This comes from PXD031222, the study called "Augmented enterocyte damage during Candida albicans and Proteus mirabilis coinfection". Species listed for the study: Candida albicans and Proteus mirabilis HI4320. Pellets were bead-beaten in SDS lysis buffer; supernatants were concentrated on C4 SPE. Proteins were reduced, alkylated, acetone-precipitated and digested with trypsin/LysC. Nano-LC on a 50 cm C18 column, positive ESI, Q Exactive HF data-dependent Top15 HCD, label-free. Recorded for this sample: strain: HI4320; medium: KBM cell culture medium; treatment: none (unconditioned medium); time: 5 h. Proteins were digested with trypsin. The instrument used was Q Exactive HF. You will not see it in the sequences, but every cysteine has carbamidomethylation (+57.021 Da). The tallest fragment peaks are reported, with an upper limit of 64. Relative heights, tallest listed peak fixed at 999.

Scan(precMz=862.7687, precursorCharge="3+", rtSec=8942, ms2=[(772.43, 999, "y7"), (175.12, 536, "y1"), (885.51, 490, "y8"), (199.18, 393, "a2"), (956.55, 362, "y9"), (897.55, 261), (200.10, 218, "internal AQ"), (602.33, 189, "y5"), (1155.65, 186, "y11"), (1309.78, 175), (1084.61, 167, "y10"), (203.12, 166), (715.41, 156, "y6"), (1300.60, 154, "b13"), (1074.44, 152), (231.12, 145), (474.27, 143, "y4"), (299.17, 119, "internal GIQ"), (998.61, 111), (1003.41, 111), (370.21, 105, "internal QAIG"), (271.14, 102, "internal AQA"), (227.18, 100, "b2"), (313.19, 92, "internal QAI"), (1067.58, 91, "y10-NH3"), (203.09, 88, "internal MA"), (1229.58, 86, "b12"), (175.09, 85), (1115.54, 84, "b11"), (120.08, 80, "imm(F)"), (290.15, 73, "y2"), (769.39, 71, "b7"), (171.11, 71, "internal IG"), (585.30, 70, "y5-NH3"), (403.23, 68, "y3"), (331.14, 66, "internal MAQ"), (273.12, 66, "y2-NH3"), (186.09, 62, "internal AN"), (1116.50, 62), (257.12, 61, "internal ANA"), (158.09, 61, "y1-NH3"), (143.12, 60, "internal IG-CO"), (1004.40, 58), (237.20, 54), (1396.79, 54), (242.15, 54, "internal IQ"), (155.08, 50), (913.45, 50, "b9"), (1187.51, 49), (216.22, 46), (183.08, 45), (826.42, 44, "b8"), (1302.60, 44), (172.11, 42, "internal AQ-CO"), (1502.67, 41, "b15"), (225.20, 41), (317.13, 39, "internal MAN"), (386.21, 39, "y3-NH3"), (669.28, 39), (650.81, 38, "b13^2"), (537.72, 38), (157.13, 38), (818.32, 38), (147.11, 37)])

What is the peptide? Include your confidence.
LIGSFNHGSMANAMAQAIGIQALDR
Chance of being right: 0.99

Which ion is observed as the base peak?
The signal at m/z 772.43 corresponds to y7, namely the last 7 residues (GIQALDR), charge 1+.

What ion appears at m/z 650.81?
At m/z 650.81 the ion is b13^2, which denotes the first 13 residues (LIGSFNHGSMANA), charge 2+.